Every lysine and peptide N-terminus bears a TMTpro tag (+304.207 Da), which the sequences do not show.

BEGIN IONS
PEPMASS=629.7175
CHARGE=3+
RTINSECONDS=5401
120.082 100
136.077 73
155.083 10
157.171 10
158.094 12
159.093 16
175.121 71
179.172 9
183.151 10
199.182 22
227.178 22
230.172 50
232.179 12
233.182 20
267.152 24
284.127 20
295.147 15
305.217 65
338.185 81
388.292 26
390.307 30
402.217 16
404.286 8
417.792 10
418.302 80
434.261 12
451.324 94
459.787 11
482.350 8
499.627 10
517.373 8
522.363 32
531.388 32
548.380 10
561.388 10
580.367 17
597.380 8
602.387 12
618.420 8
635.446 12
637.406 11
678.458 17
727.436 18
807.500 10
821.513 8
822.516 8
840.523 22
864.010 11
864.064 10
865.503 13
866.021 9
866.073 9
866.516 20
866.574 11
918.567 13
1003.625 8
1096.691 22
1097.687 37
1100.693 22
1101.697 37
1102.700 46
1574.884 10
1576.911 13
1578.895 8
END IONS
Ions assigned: 175.121 y1, 338.185 y2, 482.350 b3++, 561.388 b5++, 158.094 y1-NH3, 136.077 imm(Y), 305.217 tag ion
First choice: KLLASIAEDYR
Chance of being right: 0.90
Competing matches: none
Elemental formula: C73[13C]14H145N17[15N]4O24
Monoisotopic mass: 1886.1122 Da
Precursor mass error: +9.8 ppm
Share of listed intensity explained: 21%
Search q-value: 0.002
Species: Mus musculus
Neutral mass: 1886.131 Da

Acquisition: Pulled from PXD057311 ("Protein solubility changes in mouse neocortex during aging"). The sample derives from Mus musculus. The study examines how protein solubility changes in mouse neocortex during aging, profiling the insoluble proteome (insolubilome) as a readout of proteostasis. Neocortex tissue fractions from mice of different ages were labelled with 18-plex TMT, pooled and fractionated, so every run contains all conditions. Sample details: run type: fraction series; material: neocortex; fraction: basic pH fraction 30. The peptides come from proteins digested with trypsin. Mass spectrometer: Orbitrap Exploris 480. Fragmentation method: HCD.